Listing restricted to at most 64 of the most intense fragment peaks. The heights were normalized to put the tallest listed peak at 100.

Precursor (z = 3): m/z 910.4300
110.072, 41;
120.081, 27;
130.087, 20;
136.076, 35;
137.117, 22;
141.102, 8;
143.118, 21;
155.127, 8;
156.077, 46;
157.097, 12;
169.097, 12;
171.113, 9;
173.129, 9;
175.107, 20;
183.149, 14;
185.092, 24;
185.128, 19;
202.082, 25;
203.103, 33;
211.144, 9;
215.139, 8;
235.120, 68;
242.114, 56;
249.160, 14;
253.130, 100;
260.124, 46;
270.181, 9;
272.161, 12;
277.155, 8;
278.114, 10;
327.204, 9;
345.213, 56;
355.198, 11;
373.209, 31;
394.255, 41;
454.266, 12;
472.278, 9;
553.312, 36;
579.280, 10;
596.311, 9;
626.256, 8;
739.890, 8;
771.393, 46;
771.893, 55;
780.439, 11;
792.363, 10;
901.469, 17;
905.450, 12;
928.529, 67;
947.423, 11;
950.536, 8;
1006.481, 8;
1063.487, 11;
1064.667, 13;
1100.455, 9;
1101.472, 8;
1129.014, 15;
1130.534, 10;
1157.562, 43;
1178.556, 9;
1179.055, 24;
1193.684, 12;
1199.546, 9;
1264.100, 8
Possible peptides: {"TTGIVMDSGDGFTHTVPIYEGNALPH": "probable"}
PTMs: none | Molecular formula: C120H181N31O40S | Precursor mass error: -4.4 ppm | Intensity explained: 49% | Protein: Putative beta-actin-like protein 3 (POTEKP, Q9BYX7) | Measured neutral mass: 2728.268 Da | Residues whose order the peaks leave open: M6-D7, S8-L24
What each peak is: 110.072 [Imm-H] | 120.081 [Imm-F] | 136.076 [Imm-Y] | 156.077 [y1] | 175.107 [a2] | 185.092 [b2-H2O] | 203.103 [b2] | 235.120 [y2-H2O] | 242.114 [b3-H2O] | 253.130 [y2] | 260.124 [b3] | 270.181 [int(GIV)] | 272.161 [int(TGI)] | 345.213 [a4] | 355.198 [b4-H2O] | 373.209 [b4] | 454.266 [b5-H2O] | 472.278 [b5] | 596.311 [y11-H2O++] | 1006.481 [y19++] | 1179.055 [y22++] | 1264.100 [y24++]

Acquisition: The biological material was derived from Homo sapiens. Recorded for this sample: material: formalin-fixed paraffin-embedded tumor tissue; clinical group: diffuse large B-cell lymphoma; mixed: patient tumor and super-SILAC cell line standard; extract: tryptic peptides, strong anion exchange fractionation. Ions fragmented via HCD.